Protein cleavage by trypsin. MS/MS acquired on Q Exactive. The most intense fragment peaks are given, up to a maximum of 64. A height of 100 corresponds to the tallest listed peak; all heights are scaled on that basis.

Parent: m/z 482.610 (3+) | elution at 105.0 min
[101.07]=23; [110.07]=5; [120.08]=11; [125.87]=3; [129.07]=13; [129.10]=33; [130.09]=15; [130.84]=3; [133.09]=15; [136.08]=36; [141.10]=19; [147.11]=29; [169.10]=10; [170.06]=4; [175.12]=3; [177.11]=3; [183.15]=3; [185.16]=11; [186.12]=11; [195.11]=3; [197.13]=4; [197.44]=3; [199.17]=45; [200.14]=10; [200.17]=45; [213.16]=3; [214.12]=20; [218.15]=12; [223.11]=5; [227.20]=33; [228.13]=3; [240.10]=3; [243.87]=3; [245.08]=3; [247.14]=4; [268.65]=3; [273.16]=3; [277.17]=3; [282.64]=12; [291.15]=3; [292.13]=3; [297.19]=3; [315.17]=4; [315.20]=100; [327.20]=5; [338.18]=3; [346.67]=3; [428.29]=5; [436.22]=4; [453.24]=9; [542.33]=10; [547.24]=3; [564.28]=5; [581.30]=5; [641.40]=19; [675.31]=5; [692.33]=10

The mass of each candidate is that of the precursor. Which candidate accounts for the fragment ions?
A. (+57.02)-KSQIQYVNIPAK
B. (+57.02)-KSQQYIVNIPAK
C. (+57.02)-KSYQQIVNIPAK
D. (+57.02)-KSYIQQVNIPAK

C ((+57.02)-KSYQQIVNIPAK). Ion matches (b and y): 8 for A, 10 for B, 13 for C and 9 for D.

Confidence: 0.85
Ion assignments: 101.07 immonium Q; 129.10 y1-H2O; 130.09 y1-NH3; 136.08 immonium Y; 141.10 PA-CO internal; 147.11 y1; 169.10 PA internal; 185.16 IV-CO internal; 186.12 b1; 200.14 y2-H2O; 213.16 IV internal; 214.12 VN internal; 218.15 y2; 228.13 NI internal; 273.16 b2; 282.64 b4++; 292.13 YQ internal; 297.19 y3-H2O; 315.20 y3; 327.20 IVN internal; 346.67 b5++; 428.29 y4; 436.22 b3; 542.33 y5; 564.28 b4; 641.40 y6; 675.31 b5-NH3; 692.33 b5